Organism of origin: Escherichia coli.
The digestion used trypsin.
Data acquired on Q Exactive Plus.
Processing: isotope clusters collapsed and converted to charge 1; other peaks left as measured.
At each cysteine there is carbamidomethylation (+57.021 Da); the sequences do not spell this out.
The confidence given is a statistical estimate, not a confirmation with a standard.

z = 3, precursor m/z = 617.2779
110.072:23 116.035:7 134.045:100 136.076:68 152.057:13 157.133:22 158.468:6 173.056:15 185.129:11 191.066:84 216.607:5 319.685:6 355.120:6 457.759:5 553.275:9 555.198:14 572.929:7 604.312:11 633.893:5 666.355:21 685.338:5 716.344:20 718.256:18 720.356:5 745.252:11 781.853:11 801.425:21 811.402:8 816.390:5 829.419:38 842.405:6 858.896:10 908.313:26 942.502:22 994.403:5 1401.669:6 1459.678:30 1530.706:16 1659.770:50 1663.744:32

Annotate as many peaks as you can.
| m/z | ion |
|---|---|
| 134.045 | y_1 |
| 191.066 | y_2 |
| 136.076 | imm. Y |
| 1659.770 | b_14 |
| 829.419 | b_7 |
| 1459.678 | b_12 |
| 908.313 | y_8 |
| 110.072 | imm. H |
| 942.502 | b_8 |
| 666.355 | b_6 |
| 801.425 | a_7 |
| 1530.706 | b_13 |
| 173.056 | y_2-H2O |
| 745.252 | y_7 |
| 858.896 | b_15^2 |
| 553.275 | b_5 |
| 811.402 | b_7-H2O |
| 116.035 | y_1-H2O |
| 355.120 | int. GHC |

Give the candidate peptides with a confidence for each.
LTNHSLYLYGHCAEGD (99%)

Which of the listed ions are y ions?
y1, y2, y7 and y8.

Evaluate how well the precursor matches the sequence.
The error is +1.0 ppm relative to the theoretical m/z of 617.2773.

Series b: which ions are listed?
b5, b6, b7, b8, b12, b13, b14 and b15.

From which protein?
Ferric uptake regulation protein (fur, P0A9B1), residues 122 to 137.